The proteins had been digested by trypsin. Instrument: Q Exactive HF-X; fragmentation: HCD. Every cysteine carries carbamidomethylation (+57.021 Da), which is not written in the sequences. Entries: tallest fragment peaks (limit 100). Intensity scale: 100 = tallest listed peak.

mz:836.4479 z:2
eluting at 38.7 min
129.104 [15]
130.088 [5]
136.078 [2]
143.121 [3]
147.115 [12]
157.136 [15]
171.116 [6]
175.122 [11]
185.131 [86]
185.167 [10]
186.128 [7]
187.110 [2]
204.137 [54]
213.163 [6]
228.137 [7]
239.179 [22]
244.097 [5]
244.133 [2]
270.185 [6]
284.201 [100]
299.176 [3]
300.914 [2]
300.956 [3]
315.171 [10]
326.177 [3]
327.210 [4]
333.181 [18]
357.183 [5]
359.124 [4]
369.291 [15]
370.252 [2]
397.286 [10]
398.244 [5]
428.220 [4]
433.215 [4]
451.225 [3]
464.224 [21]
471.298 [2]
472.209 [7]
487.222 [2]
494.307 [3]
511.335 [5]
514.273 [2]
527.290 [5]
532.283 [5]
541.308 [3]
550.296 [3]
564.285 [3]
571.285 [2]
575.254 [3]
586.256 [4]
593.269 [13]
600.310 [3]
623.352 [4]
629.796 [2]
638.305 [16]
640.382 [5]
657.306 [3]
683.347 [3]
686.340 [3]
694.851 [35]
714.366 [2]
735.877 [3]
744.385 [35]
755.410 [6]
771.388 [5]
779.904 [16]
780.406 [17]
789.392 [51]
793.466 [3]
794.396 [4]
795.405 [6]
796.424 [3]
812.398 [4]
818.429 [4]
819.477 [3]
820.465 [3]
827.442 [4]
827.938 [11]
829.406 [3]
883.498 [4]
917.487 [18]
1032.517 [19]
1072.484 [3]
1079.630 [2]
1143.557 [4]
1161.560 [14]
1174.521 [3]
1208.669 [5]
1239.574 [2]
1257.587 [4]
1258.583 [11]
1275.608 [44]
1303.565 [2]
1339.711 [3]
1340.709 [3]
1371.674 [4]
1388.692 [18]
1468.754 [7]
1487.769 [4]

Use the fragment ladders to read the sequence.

Precursor m/z 836.4479 at 2+ works out to 1670.881 Da neutral mass.

Reading the y ions from the C-terminus, with water plus a proton (19.018) as the start:
y1 147.115: +128.097 = K
y2 204.137: +57.022 = G
y3 333.181: +129.044 = E
y4 464.224: +131.043 = M
y5 593.269: +129.045 = E
y7 789.392: +196.123 = perhaps P + V (order unknown)
y8 917.487: +128.095 = K
y9 1032.517: +115.030 = D
y10 1161.560: +129.043 = E
y11 1275.608: +114.048 = N
y12 1388.692: +113.084 = L/I
y13 1487.769: +99.077 = V
Final y -> MH+: 184.12 = perhaps A + L/I (order unknown)

b fragments, read from the N-terminus, starting with one proton (1.007):
b2 185.131: +184.124 = perhaps A + L/I (order unknown)
b3 284.201: +99.070 = V
b4 397.286: +113.085 = L/I
b5 511.335: +114.049 = N
b6 640.382: +129.047 = E
b7 755.410: +115.028 = D
b8 883.498: +128.088 = K
b10 1079.630: +196.132 = perhaps P + V (order unknown)
b11 1208.669: +129.039 = E
b12 1339.711: +131.042 = M
b13 1468.754: +129.043 = E
Whole peptide (MH+, less water) minus the last b ion: 185.12 = perhaps G + K (order unknown)

From these steps alone: {184.124}VLNEDK{196.132}EMEGK. Each L may be isoleucine.

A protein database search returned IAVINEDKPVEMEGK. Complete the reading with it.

184.124 = IA (calculated 184.121)
196.132 = PV (calculated 196.121)
Peptide mass: 1670.855 Da (calculated).

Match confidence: 99%
Explained peaks:
y1: 147.115
y2: 204.137
y3: 333.181
y4: 464.224
y5: 593.269
y7: 789.392
y8: 917.487
y9: 1032.517
y10: 1161.560
y11: 1275.608
y11^2: 638.305
y12: 1388.692
y12^2: 694.851
y13: 1487.769
y13^2: 744.385
y14^2: 779.904
b2: 185.131
b3: 284.201
b4: 397.286
b5: 511.335
b6: 640.382
b7: 755.410
b8: 883.498
b10: 1079.630
b11: 1208.669
b12: 1339.711
b13: 1468.754
y1-H2O: 129.104
y1-NH3: 130.088
y2-H2O: 186.128
y2-NH3: 187.110
y3-H2O: 315.171
y5-H2O: 575.254
y10-H2O: 1143.557
y11-H2O: 1257.587
y11-NH3: 1258.583
y11-NH3^2: 629.796
y12-NH3: 1371.674
y12-NH3^2: 686.340
y13-NH3^2: 735.877
y14-NH3^2: 771.388
b5-NH3: 494.307
b6-NH3: 623.352
a2: 157.136
a4: 369.291
precursor-H2O^2: 827.442
precursor-NH3^2: 827.938
int. AV-CO: 143.121
int. AV: 171.116
int. VI-CO: 185.167
int. VI: 213.163
int. IN: 228.137
int. NE: 244.097
int. DK: 244.133
int. PVE: 326.177
int. VIN: 327.210
int. INE: 357.183
int. NED: 359.124
int. AVIN: 398.244
int. INED: 472.209
int. NEDK: 487.222
y14^2 M+1: 780.406
b12 M+1: 1340.709